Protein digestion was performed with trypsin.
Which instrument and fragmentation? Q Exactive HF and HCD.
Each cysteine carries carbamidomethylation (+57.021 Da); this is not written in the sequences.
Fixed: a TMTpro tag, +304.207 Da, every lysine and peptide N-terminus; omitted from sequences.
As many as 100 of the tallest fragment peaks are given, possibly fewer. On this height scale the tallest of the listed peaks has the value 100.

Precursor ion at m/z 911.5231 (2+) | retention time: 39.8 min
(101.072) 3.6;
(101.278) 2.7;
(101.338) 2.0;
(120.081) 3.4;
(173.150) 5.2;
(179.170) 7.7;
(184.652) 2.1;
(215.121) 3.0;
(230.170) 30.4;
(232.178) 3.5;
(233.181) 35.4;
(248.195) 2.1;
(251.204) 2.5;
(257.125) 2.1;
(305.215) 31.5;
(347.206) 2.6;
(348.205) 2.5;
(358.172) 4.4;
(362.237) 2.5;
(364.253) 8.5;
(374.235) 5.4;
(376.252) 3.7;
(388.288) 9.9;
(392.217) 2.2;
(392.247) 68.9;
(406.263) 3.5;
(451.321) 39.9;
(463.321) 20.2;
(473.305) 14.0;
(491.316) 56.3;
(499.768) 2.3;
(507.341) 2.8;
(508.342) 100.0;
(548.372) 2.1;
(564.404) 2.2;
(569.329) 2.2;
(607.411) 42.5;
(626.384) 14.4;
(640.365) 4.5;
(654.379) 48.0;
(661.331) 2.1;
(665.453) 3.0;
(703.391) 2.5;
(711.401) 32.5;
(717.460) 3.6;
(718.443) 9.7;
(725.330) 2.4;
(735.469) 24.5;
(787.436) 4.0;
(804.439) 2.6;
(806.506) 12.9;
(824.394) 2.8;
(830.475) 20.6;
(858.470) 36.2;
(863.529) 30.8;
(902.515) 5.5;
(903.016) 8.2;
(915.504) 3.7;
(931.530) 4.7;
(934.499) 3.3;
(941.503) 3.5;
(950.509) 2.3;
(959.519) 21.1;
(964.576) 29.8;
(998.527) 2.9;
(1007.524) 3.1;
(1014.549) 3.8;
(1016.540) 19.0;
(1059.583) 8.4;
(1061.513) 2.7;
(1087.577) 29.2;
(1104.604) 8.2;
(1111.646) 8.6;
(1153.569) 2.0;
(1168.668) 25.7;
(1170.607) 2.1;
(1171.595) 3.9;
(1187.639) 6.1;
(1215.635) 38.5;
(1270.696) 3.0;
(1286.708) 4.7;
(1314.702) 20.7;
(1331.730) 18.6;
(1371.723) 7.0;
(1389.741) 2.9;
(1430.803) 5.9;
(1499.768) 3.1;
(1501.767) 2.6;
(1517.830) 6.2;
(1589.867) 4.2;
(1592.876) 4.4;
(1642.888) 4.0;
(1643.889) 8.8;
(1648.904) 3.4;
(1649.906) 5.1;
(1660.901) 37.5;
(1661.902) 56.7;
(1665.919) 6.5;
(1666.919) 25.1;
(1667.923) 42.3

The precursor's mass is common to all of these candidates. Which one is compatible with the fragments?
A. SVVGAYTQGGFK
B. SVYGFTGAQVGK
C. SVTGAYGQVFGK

The peptide is SVYGFTGAQVGK (B).

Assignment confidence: 99%
Assignments:
m/z 101.072: imm(Q)
m/z 120.081: imm(F)
m/z 257.125: int(GAQ)
m/z 305.215: intact tag
m/z 358.172: int(TGAQ)
m/z 364.253: a1
m/z 392.247: b1
m/z 451.321: y1
m/z 463.321: a2
m/z 473.305: b2-H2O
m/z 491.316: b2
m/z 508.342: y2
m/z 607.411: y3
m/z 626.384: a3
m/z 654.379: b3
m/z 711.401: b4
m/z 717.460: y4-H2O
m/z 718.443: y4-NH3
m/z 735.469: y4
m/z 806.506: y5
m/z 830.475: a5
m/z 858.470: b5
m/z 863.529: y6
m/z 902.515: precursor-H2O 2+
m/z 903.016: precursor-NH3 2+
m/z 941.503: b6-H2O
m/z 959.519: b6
m/z 964.576: y7
m/z 998.527: b7-H2O
m/z 1016.540: b7
m/z 1059.583: a8
m/z 1087.577: b8
m/z 1111.646: y8
m/z 1168.668: y9
m/z 1187.639: a9
m/z 1215.635: b9
m/z 1286.708: a10
m/z 1314.702: b10
m/z 1331.730: y10
m/z 1371.723: b11
m/z 1430.803: y11